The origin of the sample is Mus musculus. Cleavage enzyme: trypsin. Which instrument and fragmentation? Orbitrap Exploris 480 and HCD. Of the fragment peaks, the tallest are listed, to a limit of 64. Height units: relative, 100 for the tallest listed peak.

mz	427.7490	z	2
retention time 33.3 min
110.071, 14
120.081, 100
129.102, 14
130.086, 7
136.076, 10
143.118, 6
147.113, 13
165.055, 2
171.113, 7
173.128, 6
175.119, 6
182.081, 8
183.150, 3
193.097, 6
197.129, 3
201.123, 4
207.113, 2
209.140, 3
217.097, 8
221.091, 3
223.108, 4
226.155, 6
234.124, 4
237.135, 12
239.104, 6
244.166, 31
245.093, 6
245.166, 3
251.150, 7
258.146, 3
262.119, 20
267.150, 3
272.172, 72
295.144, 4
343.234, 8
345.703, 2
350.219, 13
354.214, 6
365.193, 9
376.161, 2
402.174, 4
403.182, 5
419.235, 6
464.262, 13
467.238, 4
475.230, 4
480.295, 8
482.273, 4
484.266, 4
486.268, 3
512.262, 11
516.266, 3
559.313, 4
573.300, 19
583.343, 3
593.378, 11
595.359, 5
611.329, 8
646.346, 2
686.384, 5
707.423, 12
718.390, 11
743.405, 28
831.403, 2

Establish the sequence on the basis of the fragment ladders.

At charge 2+, a precursor m/z of 427.7490 gives a neutral mass of 853.483 Da.

Here is the y series, read from the C-terminus and starting from water plus a proton (19.018):
y1 147.113: +128.095 = K
y2 244.166: +97.053 = P
y3 343.234: +99.068 = V
y4 480.295: +137.061 = H
y5 593.378: +113.083 = L/I
y6 707.423: +114.045 = N
Last y -> MH+ (whole peptide): 147.07 = F

b series, read from the N-terminus, beginning at a proton (1.007):
b2 262.119: +261.112 = a gap that fits F + N (order open)
b4 512.262: +250.143 = a gap that fits H + L/I (order open)
b5 611.329: +99.067 = V
Spacing between the final b ion and MH+ minus water: 225.15 = a gap that fits K + P (order open)

It matches FNIHVPK, which is 853.481 Da by calculation. The mass differences alone cannot distinguish L from I.

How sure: 0.99
Peak annotations: 110.071 imm. H | 120.081 imm. F | 129.102 y1-H2O+ | 130.086 y1-NH3+ | 147.113 y1+ | 197.129 int(VP) | 209.140 int(HV-CO) | 226.155 y2-H2O+ | 234.124 a2+ | 237.135 int(HV) | 244.166 y2+ | 245.093 b2-NH3+ | 251.150 int(IH) | 262.119 b2+ | 343.234 y3+ | 345.703 y6-NH3++ | 350.219 int(IHV) | 354.214 y6++ | 365.193 int(NIH) | 419.235 parent-NH3++ | 464.262 int(NIHV) | 480.295 y4+ | 484.266 a4+ | 512.262 b4+ | 593.378 y5+ | 611.329 b5+ | 707.423 y6+